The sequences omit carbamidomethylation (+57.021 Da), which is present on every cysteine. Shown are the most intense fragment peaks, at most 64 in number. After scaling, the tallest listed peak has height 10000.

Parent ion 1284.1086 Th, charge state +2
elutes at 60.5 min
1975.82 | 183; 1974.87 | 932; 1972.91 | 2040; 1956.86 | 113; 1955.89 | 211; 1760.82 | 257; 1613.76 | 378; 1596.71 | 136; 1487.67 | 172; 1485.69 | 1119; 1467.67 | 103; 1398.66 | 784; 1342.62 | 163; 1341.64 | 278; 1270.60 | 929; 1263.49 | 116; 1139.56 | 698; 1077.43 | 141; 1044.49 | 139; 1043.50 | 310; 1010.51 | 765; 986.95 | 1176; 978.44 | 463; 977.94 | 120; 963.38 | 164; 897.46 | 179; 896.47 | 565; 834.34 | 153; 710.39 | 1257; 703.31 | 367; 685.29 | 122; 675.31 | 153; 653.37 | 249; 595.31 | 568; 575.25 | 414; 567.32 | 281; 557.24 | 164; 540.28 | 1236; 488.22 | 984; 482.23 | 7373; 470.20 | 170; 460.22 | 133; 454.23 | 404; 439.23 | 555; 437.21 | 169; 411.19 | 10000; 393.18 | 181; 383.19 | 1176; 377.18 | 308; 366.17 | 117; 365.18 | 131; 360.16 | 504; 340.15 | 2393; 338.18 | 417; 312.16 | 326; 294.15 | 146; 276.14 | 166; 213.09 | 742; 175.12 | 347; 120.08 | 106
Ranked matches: {"(pyro)-QDLAAIPDFQSGAMENWGLTTYR": "very high"}
Mods: cyclisation to pyroglutamate on the N-terminus; Error: +8.9 ppm; Intensity explained: 90%; Source protein: Endoplasmic reticulum aminopeptidase 1 (ERAP1, Q9NZ08); Taxon: Homo sapiens
Explained peaks:
175.12,y1
338.18,y2
439.23,y3
540.28,y4
653.37,y5
710.39,y6
896.47,y7
1010.51,y8
1139.56,y9
1270.60,y10
1341.64,y11
1398.66,y12
1485.69,y13
1613.76,y14
1760.82,y15
1972.91,y17
986.95,y17^2
1043.50,y18^2
340.15,b3
411.19,b4
482.23,b5
595.31,b6
1467.67,y13-H2O
1596.71,y14-NH3
1955.89,y17-NH3
978.44,y17-NH3^2
393.18,b4-H2O
312.16,a3
383.19,a4
454.23,a5
567.32,a6
213.09,int PD
276.14,int FQ
360.16,int PDF
366.17,int TTY
488.22,int PDFQ
575.25,int PDFQS
120.08,immonium F

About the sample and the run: The analysed material came from Homo sapiens. The digestion used trypsin. MS/MS fragmentation: HCD.